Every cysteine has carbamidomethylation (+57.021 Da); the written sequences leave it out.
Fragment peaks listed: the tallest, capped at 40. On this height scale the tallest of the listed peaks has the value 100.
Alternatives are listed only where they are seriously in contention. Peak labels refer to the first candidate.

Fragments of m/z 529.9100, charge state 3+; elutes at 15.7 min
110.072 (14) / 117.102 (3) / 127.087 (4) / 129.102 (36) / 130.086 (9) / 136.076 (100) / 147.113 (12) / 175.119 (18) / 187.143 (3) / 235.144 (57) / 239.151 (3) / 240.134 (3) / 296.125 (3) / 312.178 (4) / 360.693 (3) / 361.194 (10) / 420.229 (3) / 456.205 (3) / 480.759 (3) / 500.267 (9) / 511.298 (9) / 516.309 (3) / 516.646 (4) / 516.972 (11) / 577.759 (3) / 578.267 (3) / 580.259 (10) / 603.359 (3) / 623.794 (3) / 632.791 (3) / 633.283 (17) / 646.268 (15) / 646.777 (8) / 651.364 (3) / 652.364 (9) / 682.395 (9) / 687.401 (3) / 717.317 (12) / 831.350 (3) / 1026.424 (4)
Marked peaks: 147.11 y1 +K | 420.23 y3 +CL | 580.26 y4 +C | 717.32 y5 +H | 456.21 y7++ +GH | 1026.42 y8 +D | 577.76 y9++ +K | 129.10 y1-H2O | 130.09 y1-NH3 | 632.79 y10-H2O++ | 633.28 y10-NH3++ | 110.07 Imm-H | 136.08 Imm-Y
First choice: [Carbamyl]-YVQKDGHHCCLK
Est. probability: 0.99
Competing matches: -
Molecular formula: C66H102N22O20S2
Monoisotopic mass: 1586.7082 Da
Precursor error: -0.0 ppm
Backbone bonds with an ion: 7 of 11
Protein match: Four and a half LIM domains protein 1 (FHL1, Q13642)
Organism: Homo sapiens
Order taken from the database: Y1-Q3, G6-H7, C10-L11

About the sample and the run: Material from Homo sapiens was analysed. The sample: material: lung tissue; clinical group: adjacent non-tumor lung; method: label-free LC-MS/MS, Q Exactive, basic reversed-phase fractionation; fraction: bRPLC fraction 06. Proteins were cut into peptides with trypsin. The method of fragmentation was HCD.